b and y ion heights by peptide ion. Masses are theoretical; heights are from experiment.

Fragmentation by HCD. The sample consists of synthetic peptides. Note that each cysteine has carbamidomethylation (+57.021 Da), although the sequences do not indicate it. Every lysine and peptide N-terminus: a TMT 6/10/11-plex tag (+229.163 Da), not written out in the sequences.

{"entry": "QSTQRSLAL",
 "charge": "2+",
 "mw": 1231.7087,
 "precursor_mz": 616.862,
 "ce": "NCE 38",
 "mz": [132.1019, 203.1390, 358.2288, 415.7377, 438.2509, 445.2608, 459.2538, 515.7958, 546.3085, 551.3143, 559.3562, 674.3671, 687.4148, 788.4625, 875.4945],
 "relInt": [263, 474, 737, 895, 53, 631, 474, 631, 474, 1000, 105, 368, 105, 211, 579],
 "annotation": ["y1", "y2", "b1", "b5^2", "y8^2", "b2", "b6^2", "b7^2", "b3", "b8^2", "y5", "b4", "y6", "y7", "y8"]}

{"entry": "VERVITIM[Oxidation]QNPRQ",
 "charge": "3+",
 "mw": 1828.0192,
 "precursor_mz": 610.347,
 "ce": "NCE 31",
 "mz": [147.0764, 307.6948, 329.2386, 357.2290, 395.1872, 400.2303, 413.7710, 451.7293, 458.2812, 464.2949, 502.2531, 514.2732, 520.8369, 594.3546, 642.3318, 686.3799, 715.4053, 763.9318, 789.3672, 902.4512, 1003.4990],
 "relInt": [375, 425, 100, 100, 50, 475, 163, 62, 113, 200, 75, 250, 375, 350, 388, 113, 1000, 163, 288, 88, 88],
 "annotation": ["y1", "b3^2", "b1", "b4^2", "y6^2", "y3", "b5^2", "y7^2", "b2", "b6^2", "y8^2", "y4", "b7^2", "b8^2", "y5", "y11^2", "b10^2", "b11^2", "y6", "y7", "y8"]}

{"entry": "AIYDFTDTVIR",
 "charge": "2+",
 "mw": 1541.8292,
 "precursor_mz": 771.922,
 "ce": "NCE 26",
 "mz": [175.1190, 288.2030, 301.2073, 387.2714, 414.2914, 488.3191, 577.3547, 603.3461, 692.3817, 704.3937, 839.4501, 851.4622, 940.4977, 966.4891, 1055.5247, 1129.5524, 1156.5724, 1242.6365, 1255.6407, 1368.7249],
 "relInt": [350, 30, 350, 20, 350, 1000, 120, 30, 680, 50, 80, 620, 40, 110, 700, 260, 90, 200, 120, 130],
 "annotation": ["y1", "y2", "b1", "y3", "b2", "y4", "b3", "y5", "b4", "y6", "b5", "y7", "b6", "y8", "b7", "y9", "b8", "y10", "b9", "b10"]}